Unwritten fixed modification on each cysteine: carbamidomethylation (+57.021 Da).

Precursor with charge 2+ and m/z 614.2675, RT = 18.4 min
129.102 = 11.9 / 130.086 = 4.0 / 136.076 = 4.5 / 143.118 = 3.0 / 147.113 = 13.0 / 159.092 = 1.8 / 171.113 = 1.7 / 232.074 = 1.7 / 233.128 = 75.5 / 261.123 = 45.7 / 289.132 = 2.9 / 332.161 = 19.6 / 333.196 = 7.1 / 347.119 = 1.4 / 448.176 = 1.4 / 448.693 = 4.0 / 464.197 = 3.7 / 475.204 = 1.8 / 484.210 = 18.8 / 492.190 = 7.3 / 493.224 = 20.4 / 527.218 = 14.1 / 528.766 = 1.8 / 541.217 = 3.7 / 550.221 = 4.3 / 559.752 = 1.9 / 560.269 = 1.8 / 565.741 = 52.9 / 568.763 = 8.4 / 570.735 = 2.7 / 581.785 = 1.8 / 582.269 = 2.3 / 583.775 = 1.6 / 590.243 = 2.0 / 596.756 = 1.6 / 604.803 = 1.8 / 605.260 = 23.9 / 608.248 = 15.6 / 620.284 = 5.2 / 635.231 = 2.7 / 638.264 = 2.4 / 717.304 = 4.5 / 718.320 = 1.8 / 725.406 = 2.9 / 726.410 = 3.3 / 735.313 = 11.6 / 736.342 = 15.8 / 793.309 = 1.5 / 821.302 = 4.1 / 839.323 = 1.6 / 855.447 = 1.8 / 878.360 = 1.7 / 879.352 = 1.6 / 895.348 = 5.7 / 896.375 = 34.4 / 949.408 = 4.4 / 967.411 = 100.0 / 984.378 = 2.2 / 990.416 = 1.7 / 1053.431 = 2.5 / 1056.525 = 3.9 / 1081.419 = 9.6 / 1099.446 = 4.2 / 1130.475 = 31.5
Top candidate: PYACKDCWK
Conf.: very strong
Mass error: -0.7 ppm; Explained intensity: 87%; Backbone bonds with an ion: 8 of 8; Stretches of unproven order: none
Fragment assignments: 967.411 (y7), 233.128 (a2), 565.741 (y8^2+), 261.123 (b2), 896.375 (y6), 1130.475 (y8), 605.260 (precursor-18^2+), 493.224 (y3), 332.161 (b3), 484.210 (y7^2+), 736.342 (y5), 608.248 (y4), 147.113 (y1), 129.102 (y1-18), 735.313 (b6), 1081.419 (b8), 492.190 (b4), 333.196 (y2), 895.348 (b7), 620.284 (b5), 717.304 (b6-18), 136.076 (Y immonium), 949.408 (y7-18), 448.693 (y6^2+), 130.086 (y1-17), 541.217 (b8^2+), 464.197 (a4), 289.132 (internal-CK), 1053.431 (a8), 590.243 (y4-18), 475.204 (y7-18^2+), 159.092 (W immonium), 232.074 (internal-AC), 878.360 (y6-18), 879.352 (y6-17), 448.176 (b7^2+), 347.119 (internal-CW)

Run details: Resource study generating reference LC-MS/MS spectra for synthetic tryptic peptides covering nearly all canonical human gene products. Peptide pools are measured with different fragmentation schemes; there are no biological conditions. The technique used to fragment the peptides was HCD. The sample consists of synthetic peptides.